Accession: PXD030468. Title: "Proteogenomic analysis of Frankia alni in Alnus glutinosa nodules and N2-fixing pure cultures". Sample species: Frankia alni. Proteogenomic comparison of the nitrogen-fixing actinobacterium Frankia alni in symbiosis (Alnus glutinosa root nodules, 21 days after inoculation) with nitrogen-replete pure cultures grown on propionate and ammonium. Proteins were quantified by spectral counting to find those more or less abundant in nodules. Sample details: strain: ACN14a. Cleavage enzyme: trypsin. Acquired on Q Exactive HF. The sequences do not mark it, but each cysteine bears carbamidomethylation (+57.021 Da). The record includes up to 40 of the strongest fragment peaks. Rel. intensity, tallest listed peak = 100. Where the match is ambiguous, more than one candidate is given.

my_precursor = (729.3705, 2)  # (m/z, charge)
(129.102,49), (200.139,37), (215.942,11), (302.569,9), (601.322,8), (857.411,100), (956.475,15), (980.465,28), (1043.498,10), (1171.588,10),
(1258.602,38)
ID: AKSQSVPNDNIER
Confidence: 90%
Monoisotopic mass: 1456.7270 Da; Share of listed intensity explained: 69%; Cleavages seen: 5 of 12; Protein match: Probable transcriptional regulatory protein FRAAL2138 (FRAAL2138, Q0RNU9); Residues: 56-68; Species: Frankia alni; Measured neutral mass: 1456.726 Da; Order not shown by the fragments: A1-K2, P7-R13
Assigned peaks:
| m/z | ion |
|---|---|
| 200.14 | b(2) |
| 601.32 | b(6) |
| 857.41 | y(7) |
| 956.48 | y(8) |
| 1043.50 | y(9) |
| 1171.59 | y(10) |
| 1258.60 | y(11) |